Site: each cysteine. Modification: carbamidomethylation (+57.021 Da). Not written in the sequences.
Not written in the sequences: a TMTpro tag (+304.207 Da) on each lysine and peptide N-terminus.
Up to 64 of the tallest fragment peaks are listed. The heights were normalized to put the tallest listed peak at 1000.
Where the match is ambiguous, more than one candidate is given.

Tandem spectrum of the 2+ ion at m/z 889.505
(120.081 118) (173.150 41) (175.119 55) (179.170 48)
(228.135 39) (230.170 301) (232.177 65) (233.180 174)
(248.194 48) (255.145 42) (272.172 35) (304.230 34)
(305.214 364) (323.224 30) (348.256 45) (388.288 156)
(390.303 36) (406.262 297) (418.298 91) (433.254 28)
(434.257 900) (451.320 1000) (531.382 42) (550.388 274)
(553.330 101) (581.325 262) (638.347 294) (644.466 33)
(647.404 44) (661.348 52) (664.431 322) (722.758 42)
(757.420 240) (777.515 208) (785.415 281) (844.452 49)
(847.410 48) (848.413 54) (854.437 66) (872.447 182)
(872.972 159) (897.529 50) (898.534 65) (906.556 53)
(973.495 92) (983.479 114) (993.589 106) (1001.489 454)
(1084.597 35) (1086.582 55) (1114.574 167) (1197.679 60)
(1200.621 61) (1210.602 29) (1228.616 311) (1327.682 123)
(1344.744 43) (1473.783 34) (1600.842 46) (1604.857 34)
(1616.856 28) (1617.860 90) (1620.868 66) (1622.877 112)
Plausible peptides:
  EFGFSELNVK (99%)
Modified residues: only the fixed ones
Backbone bonds with an ion: 9 of 9
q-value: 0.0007
Protein: Cytoskeleton-associated protein 5 (Ckap5, A0A8I6ALB1)
Location: 745-754
Protein's organism: Rattus norvegicus
Observed mass: 1776.995 Da
Order not fixed by the main ion series: none
Fragment annotation: imm. F (120.081), internal-LN (228.135), tag ion (305.214), a1 (406.262), b1 (434.257), y1 (451.320), y2 (550.388), a2 (553.330), b2 (581.325), b3 (638.347), y3-NH3 (647.404), y3 (664.431), a4 (757.420), y4 (777.515), b4 (785.415), a5 (844.452), b5-H2O (854.437), b5 (872.447), y5 (906.556), a6 (973.495), b6-H2O (983.479), y6 (993.589), b6 (1001.489), a7 (1086.582), b7 (1114.574), y8 (1197.679), a8 (1200.621), b8-H2O (1210.602), b8 (1228.616), b9 (1327.682), y9 (1344.744)

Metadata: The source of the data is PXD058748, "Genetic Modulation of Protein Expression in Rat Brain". Source organism: Rattus norvegicus. The sample: material: whole brain. Digestion was done with trypsin. For these measurements the instrument was Orbitrap Fusion and fragmentation was done by HCD.